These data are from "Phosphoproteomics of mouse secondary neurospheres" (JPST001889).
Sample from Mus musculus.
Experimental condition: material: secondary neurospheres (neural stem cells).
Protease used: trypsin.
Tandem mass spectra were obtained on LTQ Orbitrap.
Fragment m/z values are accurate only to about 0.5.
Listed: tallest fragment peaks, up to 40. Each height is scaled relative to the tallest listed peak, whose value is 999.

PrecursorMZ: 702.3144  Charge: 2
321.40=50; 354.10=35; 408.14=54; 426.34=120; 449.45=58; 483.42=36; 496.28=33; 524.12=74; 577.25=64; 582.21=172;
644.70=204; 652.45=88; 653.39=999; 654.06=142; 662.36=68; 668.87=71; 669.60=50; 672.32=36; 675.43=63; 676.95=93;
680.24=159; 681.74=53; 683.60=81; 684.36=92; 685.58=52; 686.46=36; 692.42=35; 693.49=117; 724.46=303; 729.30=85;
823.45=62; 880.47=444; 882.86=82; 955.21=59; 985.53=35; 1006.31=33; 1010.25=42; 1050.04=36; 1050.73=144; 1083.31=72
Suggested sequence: S(ph)GEGLGVFQQSSK (high, 99%)
Elemental formula: C56H91N16O24P; Monoisotopic mass: 1402.6130 Da; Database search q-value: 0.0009; Taxon: Mus musculus; Residues whose order the peaks leave open: S1-E3, G4-L5, S11-K13
Assignments: 321.40 (y3) | 449.45 (y4) | 577.25 (y5) | 724.46 (y6) | 823.45 (y7) | 880.47 (y8) | 1050.73 (y10) | 354.10 (b3) | 524.12 (b5) | 680.24 (b7) | 955.21 (b9) | 1083.31 (b10) | 426.34 (b5-H3PO4) | 483.42 (b6-H3PO4) | 582.21 (b7-H3PO4) | 662.36 (b7-H2O) | 729.30 (b8-H3PO4) | 985.53 (b10-H3PO4) | 496.28 (a5) | 653.39 (prec-H3PO4(2+)) | 693.49 (prec-H2O(2+))